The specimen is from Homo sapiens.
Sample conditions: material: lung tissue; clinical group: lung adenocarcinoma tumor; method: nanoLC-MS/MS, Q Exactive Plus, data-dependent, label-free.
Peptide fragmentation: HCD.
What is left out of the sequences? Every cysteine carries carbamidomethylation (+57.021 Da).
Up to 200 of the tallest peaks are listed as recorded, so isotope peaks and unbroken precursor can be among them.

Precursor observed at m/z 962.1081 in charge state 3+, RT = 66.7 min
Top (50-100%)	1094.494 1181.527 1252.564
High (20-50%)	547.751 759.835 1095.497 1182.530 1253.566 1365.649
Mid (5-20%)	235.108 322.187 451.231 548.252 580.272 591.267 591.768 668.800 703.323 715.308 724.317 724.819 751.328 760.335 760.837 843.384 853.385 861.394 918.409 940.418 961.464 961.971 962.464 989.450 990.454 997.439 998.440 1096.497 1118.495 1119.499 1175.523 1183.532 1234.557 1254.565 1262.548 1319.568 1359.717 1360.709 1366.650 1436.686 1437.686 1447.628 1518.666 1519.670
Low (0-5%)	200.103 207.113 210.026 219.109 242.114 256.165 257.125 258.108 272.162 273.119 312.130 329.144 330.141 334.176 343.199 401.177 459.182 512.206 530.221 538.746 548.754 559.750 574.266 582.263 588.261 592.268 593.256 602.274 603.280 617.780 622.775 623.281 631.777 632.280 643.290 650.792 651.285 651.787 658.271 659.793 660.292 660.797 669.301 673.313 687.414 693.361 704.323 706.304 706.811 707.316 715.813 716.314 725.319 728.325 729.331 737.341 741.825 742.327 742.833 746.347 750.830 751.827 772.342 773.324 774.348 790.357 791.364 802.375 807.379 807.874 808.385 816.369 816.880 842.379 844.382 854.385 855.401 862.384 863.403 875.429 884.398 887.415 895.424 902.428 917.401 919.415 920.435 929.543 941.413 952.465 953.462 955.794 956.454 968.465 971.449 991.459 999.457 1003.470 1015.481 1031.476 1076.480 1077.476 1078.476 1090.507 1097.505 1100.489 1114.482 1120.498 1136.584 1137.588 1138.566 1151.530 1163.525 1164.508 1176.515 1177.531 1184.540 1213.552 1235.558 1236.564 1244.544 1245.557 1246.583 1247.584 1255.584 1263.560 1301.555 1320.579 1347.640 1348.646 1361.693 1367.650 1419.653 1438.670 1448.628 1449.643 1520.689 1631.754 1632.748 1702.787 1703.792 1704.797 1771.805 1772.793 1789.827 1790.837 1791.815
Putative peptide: SFVMHTSAGAEGSGQALASPGSCLEEFR via the M+1 peak [0.90]
Modified residues: only the fixed ones; Theoretical neutral mass: 2882.2963 Da; Intensity explained: 82%; Order not shown by the fragments: S1-F2, M4-H5, F27-R28
Fragment ions: 1094.494 (y9) | 1181.527 (y10) | 1252.564 (y11) | 1095.497 (y9 isotope) | 1182.530 (y10 isotope) | 547.751 (y9^2+) | 1253.566 (y11 isotope) | 759.835 (b16^2+) | 1365.649 (y12) | 760.335 (b16^2+ isotope) | 1118.495 (b11) | 548.252 (y9^2+ isotope) | 989.450 (b10) | 1096.497 (y9 2nd isotope) | 997.439 (y8) | 1366.650 (y12 isotope) | 1119.499 (b11 isotope) | 1183.532 (y10 2nd isotope) | 322.187 (y2) | 1436.686 (y13) | 724.317 (b15^2+) | 591.267 (y10^2+) | 1254.565 (y11 2nd isotope) | 1518.666 (b16) | 940.418 (y7) | 751.328 (b16-NH3^2+) | 861.394 (b8) | 760.837 (b16^2+ 2nd isotope) | 918.409 (b9) | 843.384 (b8-H2O) | 1175.523 (b12) | 1519.670 (b16 isotope) | 1437.686 (y13 isotope) | 1447.628 (b15) | 990.454 (b10 isotope) | 591.768 (y10^2+ isotope) | 853.385 (y6) | 724.819 (b15^2+ isotope) | 998.440 (y8 isotope) | 1234.557 (y11-H2O) | 1319.568 (b14) | 1262.548 (b13) | 703.323 (b6) | 451.231 (y3) | 715.308 (b15-H2O^2+) | 235.108 (b2) | 580.272 (y4) | 750.830 (b16-H2O^2+) | 1631.754 (b17) | 1244.544 (b13-H2O) | 548.754 (y9^2+ 2nd isotope) | 1702.787 (b18) | 602.274 (b5) | 334.176 (b3) | 660.292 (b14^2+) | 790.357 (b7) | 631.777 (b13^2+) | 1448.628 (b15 isotope) | 330.141 (int(GSGQ)) | 1367.650 (y12 2nd isotope) | 1703.792 (b18 isotope) | 651.285 (b14-H2O^2+) | 1789.827 (b19) | 588.261 (b12^2+) | 715.813 (b15-H2O^2+ isotope) | 693.361 (y5) | 1632.748 (b17 isotope) | 207.113 (a2) | 1263.560 (b13 isotope) | 1235.558 (y11-H2O isotope) | 1320.579 (b14 isotope) | 257.125 (int(GQA)) | 1245.557 (b13-H2O isotope) | 919.415 (b9 isotope) | 1790.837 (b19 isotope) | 751.827 (b16-NH3^2+ isotope) | 273.119 (int(SGQ)) | 1120.498 (b11 2nd isotope) | 1301.555 (b14-H2O) | 1077.476 (y9-NH3) | 704.323 (b6 isotope) | 622.775 (b13-H2O^2+) | 1347.640 (y12-H2O) | 1163.525 (y10-H2O) | 725.319 (b15^2+ 2nd isotope) | 1771.805 (b19-H2O) | 772.342 (b7-H2O) | 844.382 (b8-H2O isotope) | 582.263 (y10-H2O^2+) | 258.108 (int(GAE)) | 854.385 (y6 isotope) | 1076.480 (y9-H2O) | 1704.797 (b18 2nd isotope) | 632.280 (b13^2+ isotope) | 802.375 (y15-H2O^2+) | 807.379 (b17-H2O^2+) | 1164.508 (y10-NH3) | 716.314 (b15-H2O^2+ 2nd isotope) | 651.787 (b14-H2O^2+ isotope) | 791.364 (b7 isotope) | 623.281 (b13-H2O^2+ isotope) | 660.797 (b14^2+ isotope) | 242.114 (int(SPG)) | 1184.540 (y10 3rd isotope) | 617.780 (y11-H2O^2+) | 272.162 (int(LAS)) | 256.165 (int(ALA)) | 971.449 (b10-H2O) | 559.750 (b11^2+) | 592.268 (y10^2+ 2nd isotope) | 1449.643 (b15 2nd isotope) | 1348.646 (y12-H2O isotope) | 1100.489 (b11-H2O) | 538.746 (y9-H2O^2+) | 991.459 (b10 2nd isotope) | 1097.505 (y9 3rd isotope) | 807.874 (b17-H2O^2+ isotope) | 1419.653 (y13-NH3) | 343.199 (int(ALAS)) | 200.103 (int(QA)) | 329.144 (int(AGAE)) | 1236.564 (y11-H2O 2nd isotope) | 603.280 (b5 isotope) | 1078.476 (y9-NH3 isotope)